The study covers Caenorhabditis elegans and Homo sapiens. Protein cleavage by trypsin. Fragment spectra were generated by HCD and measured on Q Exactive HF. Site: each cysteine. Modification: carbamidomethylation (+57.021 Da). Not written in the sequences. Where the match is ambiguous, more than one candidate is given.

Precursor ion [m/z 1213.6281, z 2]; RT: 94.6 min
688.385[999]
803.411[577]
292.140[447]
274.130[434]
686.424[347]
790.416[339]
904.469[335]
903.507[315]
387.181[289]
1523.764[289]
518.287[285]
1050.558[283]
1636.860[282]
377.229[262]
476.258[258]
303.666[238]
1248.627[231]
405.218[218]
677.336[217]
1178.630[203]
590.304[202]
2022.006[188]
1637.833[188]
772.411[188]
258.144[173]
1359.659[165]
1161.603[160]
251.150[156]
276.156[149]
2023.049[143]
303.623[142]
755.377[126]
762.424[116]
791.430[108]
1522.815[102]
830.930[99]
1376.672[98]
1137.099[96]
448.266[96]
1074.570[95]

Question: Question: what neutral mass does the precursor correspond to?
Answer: Take the m/z, subtract 1.00728, multiply what remains by 2, and you get 2425.242 Da.

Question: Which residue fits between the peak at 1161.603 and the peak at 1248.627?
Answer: Peak-to-peak difference 87.024; matches serine (S), residue mass 87.032.

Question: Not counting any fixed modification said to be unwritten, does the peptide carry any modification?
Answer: Affirmative: deamidation on N17.

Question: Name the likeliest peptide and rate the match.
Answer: GPHLANSILFQSSGLTN[+0.9840]GIIEEK [high, 99%]

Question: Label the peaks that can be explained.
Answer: HL internal (251.150), y2-H2O+ (258.144), b3-H2O+ (274.130), y2+ (276.156), b3+ (292.140), a4+ (377.229), y3-H2O+ (387.181), b4+ (405.218), a5+ (448.266), b5+ (476.258), y4+ (518.287), b6+ (590.304), b7+ (677.336), y6+ (688.385), a8+ (762.424), b8-H2O+ (772.411), b8+ (790.416), y7+ (803.411), b9+ (903.507), y8+ (904.469), b10+ (1050.558), y10+ (1074.570), y11+ (1161.603), b11+ (1178.630), y12+ (1248.627), y13-NH3+ (1359.659), y13+ (1376.672), b15+ (1522.815), y14+ (1523.764), y15+ (1636.860), y19+ (2022.006)

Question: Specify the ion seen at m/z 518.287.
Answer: At m/z 518.287 the ion is y4+, which denotes the last 4 residues (IEEK), charge 1+.

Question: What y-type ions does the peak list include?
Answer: y2, y4, y6, y7, y8, y10, y11, y12, y13, y14, y15 and y19.